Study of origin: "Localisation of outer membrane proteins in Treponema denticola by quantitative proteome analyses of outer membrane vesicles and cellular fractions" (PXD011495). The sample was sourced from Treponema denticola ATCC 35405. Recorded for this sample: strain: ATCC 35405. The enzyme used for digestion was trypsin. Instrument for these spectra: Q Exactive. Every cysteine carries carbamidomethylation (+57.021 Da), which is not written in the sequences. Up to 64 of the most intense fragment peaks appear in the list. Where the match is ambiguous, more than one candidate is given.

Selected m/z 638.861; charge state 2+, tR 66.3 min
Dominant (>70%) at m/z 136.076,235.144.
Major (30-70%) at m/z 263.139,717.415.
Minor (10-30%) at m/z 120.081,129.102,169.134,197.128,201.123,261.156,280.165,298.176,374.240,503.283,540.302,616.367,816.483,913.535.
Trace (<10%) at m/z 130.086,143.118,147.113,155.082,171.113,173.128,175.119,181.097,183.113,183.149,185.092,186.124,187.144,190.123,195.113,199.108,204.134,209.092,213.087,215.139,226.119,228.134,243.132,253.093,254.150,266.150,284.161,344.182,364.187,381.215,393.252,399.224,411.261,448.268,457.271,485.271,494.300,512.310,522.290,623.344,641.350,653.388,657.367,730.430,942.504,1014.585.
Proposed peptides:
- YVTPVTLELGGK (firm, 99%)
Mods: none; Chemical formula: C59H97N13O18; Theoretical neutral mass: 1275.7075 Da; Intensity explained: 86%; Backbone bonds with an ion: 10 of 11; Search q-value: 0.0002; Source protein: Aldehyde dehydrogenase (TDE_2512, Q73JU9); Residues: 204-215; Taxon: Treponema denticola; Observed mass: 1275.707 Da; Residues whose order the peaks leave open: Y1-V2
Interpreted peaks: 136.08 immonium Y, 235.14 a2, 263.14 b2, 717.42 y7, 169.13 internal-PV-CO, 374.24 y4, 129.10 y1-H2O, 913.54 y9, 261.16 y3, 298.18 internal-VTP, 197.13 internal-PV, 503.28 y5, 816.48 y8, 201.12 internal-VT, 540.30 internal-PVTLE, 616.37 y6, 280.17 internal-VTP-H2O, 171.11 internal-LG, 147.11 y1, 457.27 y9++, 344.18 internal-TLE, 215.14 internal-TL, 1014.59 y10, 130.09 y1-NH3, 199.11 internal-TP, 204.13 y2, 364.19 b3, 485.27 y5-H2O, 411.26 internal-PVTL, 181.10 internal-TP-H2O, 187.14 internal-TL-CO, 399.22 internal-TPVT, 448.27 y9-H2O++, 653.39 internal-PVTLEL, 183.11 internal-VT-H2O, 228.13 internal-LGG, 173.13 internal-VT-CO, 186.12 y2-H2O, 143.12 internal-LG-CO